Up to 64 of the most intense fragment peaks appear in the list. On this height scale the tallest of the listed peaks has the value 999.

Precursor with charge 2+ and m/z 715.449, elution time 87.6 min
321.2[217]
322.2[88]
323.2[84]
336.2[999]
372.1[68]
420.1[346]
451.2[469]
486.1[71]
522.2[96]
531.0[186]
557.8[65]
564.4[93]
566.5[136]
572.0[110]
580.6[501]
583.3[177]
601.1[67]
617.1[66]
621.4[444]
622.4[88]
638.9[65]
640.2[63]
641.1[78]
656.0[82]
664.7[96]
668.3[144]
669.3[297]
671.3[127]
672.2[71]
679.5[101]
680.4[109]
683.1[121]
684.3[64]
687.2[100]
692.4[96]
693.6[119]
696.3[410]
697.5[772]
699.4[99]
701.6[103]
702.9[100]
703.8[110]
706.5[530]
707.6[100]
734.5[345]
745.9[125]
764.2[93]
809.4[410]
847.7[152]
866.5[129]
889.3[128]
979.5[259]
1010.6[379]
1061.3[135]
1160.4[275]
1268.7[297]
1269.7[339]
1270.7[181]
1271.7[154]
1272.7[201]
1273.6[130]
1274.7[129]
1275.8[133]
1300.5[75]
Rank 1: (tmtpro)-DYILGLK(tmtpro)
Estimated confidence: almost certain, 99%
Share of listed intensity explained: 34% | Precursor neutral mass: 1428.883 Da | Termini: one end was not made by the enzyme | Order not shown by the fragments: none
Peaks accounted for: 420.1 b1+; 451.2 y1+; 564.4 y2+; 583.3 b2+; 621.4 y3+; 622.4 y3+ M+1; 668.3 a3+; 696.3 b3+; 706.5 precursor-H2O++; 734.5 y4+; 809.4 b4+; 866.5 b5+; 979.5 b6+; 1010.6 y6+

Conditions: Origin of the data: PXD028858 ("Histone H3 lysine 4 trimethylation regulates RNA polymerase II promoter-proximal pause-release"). Species: Mus musculus. The study asks how acute loss of H3K4me3, induced by auxin-triggered degradation of the SET1/COMPASS subunit DPY30 in mouse embryonic stem cells, affects RNA polymerase II transcription. In this dataset the RNA polymerase II interactome is compared between DMSO-treated (0 h) and auxin-treated (8 h) DPY30-mAID cells, using RNA polymerase II and IgG immunoprecipitations quantified together by TMTpro multiplexing. Sample details: strain: E14 embryonic stem cells, DPY30-mAID; material: cells; extract: immunoprecipitate; mixed conditions: vehicle (DMSO) 0 h and auxin 8 h; anti-RNA polymerase II and IgG control pull-downs. The peptides come from proteins digested with trypsin. Data were collected with CID fragmentation on Orbitrap Fusion Lumos. Fragment tolerance: 0.5 m/z.